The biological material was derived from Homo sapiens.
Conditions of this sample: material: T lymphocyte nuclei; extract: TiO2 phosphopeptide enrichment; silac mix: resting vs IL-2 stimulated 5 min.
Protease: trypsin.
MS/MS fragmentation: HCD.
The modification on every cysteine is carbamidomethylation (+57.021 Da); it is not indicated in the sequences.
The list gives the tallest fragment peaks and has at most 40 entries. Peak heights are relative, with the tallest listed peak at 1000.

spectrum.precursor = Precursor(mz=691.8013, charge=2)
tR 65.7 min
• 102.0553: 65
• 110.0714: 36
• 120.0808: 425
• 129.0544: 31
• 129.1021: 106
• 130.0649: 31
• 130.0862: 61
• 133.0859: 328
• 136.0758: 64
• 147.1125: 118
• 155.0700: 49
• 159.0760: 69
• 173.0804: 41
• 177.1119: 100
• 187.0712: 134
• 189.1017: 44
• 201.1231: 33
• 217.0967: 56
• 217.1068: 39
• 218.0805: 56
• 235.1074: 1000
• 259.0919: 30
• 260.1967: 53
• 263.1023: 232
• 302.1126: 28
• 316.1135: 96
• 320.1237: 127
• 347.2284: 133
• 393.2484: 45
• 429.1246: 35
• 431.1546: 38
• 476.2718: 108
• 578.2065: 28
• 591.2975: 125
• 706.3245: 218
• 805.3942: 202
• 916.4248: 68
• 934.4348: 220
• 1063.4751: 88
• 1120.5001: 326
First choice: N[Deamidated]FGEEVDDESLK (confidence 99%)
Modifications: deamidation on N1; Chemical formula: C58H87N13O26; Bond coverage: 10 of 11; Protein: Polyadenylate-binding protein 4 (PABPC4, Q13310); Residues: 197-208; Taxon: Homo sapiens
Fragment annotation:
• 102.0553: 65 [Imm-E]
• 110.0714: 36 [unassigned]
• 120.0808: 425 [Imm-F]
• 129.0544: 31 [unassigned]
• 129.1021: 106 [y1-H2O]
• 130.0649: 31 [unassigned]
• 130.0862: 61 [y1-NH3]
• 133.0859: 328 [unassigned]
• 136.0758: 64 [unassigned]
• 147.1125: 118 [y1]
• 155.0700: 49 [unassigned]
• 159.0760: 69 [int(GE-CO)]
• 173.0804: 41 [unassigned]
• 177.1119: 100 [unassigned]
• 187.0712: 134 [int(GE)]
• 189.1017: 44 [unassigned]
• 201.1231: 33 [int(SL)]
• 217.0967: 56 [unassigned]
• 217.1068: 39 [unassigned]
• 218.0805: 56 [unassigned]
• 235.1074: 1000 [a2]
• 259.0919: 30 [int(EE)]
• 260.1967: 53 [y2]
• 263.1023: 232 [b2]
• 302.1126: 28 [b3-H2O]
• 316.1135: 96 [int(GEE)]
• 320.1237: 127 [b3]
• 347.2284: 133 [y3]
• 393.2484: 45 [unassigned]
• 429.1246: 35 [unassigned]
• 431.1546: 38 [b4-H2O]
• 476.2718: 108 [y4]
• 578.2065: 28 [b5]
• 591.2975: 125 [y5]
• 706.3245: 218 [y6]
• 805.3942: 202 [y7]
• 916.4248: 68 [y8-H2O]
• 934.4348: 220 [y8]
• 1063.4751: 88 [y9]
• 1120.5001: 326 [y10]